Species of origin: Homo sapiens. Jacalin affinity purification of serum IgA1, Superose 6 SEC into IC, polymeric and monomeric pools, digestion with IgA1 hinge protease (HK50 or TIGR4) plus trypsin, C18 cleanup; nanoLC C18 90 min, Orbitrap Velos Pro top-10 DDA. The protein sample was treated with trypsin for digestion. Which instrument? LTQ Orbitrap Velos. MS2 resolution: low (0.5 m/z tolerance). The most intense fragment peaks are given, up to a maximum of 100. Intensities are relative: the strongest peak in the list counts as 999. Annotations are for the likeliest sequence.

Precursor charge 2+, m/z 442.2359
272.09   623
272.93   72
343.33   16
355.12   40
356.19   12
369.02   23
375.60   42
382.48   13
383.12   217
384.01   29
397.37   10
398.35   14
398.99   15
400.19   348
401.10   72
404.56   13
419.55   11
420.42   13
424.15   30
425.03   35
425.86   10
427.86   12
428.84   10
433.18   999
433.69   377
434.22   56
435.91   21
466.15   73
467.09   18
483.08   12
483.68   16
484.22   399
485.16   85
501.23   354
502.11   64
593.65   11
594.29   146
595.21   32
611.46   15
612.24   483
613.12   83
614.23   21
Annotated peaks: 400.19 y4; 484.22 b5; 612.24 b7 +GA; 383.12 y4-NH3; 466.15 b5-H2O; 594.29 b7-H2O; 272.09 y2 or a3; 433.18 precursor-H2O++; 384.01 y4-NH3 M+1; 401.10 y4 M+1; 467.09 b5-H2O M+1; 485.16 b5 M+1; 595.21 b7-H2O M+1; 613.12 b7 M+1
Peptide: GLEPSGAPR [weak]